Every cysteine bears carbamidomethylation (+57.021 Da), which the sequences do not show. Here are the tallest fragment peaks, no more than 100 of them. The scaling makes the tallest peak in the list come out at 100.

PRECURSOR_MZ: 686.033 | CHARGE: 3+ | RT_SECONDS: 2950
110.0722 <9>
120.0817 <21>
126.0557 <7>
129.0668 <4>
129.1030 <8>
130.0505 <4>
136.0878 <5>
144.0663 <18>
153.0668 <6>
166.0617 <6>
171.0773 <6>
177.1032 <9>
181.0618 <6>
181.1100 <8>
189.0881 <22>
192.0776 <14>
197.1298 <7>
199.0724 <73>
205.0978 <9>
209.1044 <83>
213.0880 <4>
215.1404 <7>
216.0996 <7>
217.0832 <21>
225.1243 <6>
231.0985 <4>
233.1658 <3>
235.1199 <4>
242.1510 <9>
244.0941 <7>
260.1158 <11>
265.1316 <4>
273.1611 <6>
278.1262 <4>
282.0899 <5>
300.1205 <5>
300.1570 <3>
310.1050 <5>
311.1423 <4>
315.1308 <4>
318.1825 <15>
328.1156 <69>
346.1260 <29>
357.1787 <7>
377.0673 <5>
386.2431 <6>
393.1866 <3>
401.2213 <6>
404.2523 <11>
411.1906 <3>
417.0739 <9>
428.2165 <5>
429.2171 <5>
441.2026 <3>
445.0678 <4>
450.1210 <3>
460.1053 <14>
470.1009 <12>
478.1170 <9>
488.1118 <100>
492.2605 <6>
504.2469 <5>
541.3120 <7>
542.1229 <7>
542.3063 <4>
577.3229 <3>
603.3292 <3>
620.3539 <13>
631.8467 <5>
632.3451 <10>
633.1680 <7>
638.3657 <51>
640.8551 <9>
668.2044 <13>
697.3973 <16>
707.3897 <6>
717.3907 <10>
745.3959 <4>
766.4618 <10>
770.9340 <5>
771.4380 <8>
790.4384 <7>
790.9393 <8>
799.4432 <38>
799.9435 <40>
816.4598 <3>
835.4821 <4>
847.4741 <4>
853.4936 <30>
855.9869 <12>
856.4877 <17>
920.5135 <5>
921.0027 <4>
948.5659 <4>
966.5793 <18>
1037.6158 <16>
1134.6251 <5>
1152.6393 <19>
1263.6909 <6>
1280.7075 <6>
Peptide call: N[Deamidated]TEIGFLQDALSKPHGTVK (high)
PTMs: deamidation on N1
Elemental formula: C91H146N24O30
Calculated monoisotopic mass: 2055.0637 Da
Explained intensity: 61%
Protein match: Aspartate--tRNA ligase, mitochondrial (DARS2, Q6PI48)
Protein positions: 350-368
Measured neutral mass: 2055.077 Da
Residues whose order the peaks leave open: N1-T2, G16-K19
Fragment ions:
110.0722,Imm-H
120.0817,Imm-F
129.1030,y1-18
177.1032,internal-GF-28
189.0881,a2
199.0724,b2-18
205.0978,internal-GF
213.0880,internal-TE-18
216.0996,internal-QD-28
217.0832,b2
231.0985,internal-TE
235.1199,internal-PH
242.1510,internal-LQ
244.0941,internal-QD
300.1570,internal-EIG
315.1308,internal-QDA
318.1825,internal-IGF
328.1156,b3-18
346.1260,b3
357.1787,internal-LQD
386.2431,y4-18
404.2523,y4
428.2165,internal-LQDA
441.2026,b4-18
492.2605,internal-PHGTV
504.2469,internal-FLQD
541.3120,y5
620.3539,y6-18
631.8467,y12-18^2
632.3451,y12-17^2
638.3657,y6
640.8551,y12^2
697.3973,y13^2
766.4618,y7
770.9340,y14^2
771.4380,y14^2 isotope
790.4384,y15-18^2
790.9393,y15-18^2 isotope
799.4432,y15^2
799.9435,y15^2 isotope
835.4821,y8-18
847.4741,y16-17^2
853.4936,y8
855.9869,y16^2
856.4877,y16^2 isotope
920.5135,y17^2
948.5659,y9-18
966.5793,y9
1037.6158,y10
1134.6251,y11-18
1152.6393,y11
1280.7075,y12

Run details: Species of origin: Homo sapiens. The protein sample was treated with trypsin for digestion. Ions fragmented via HCD.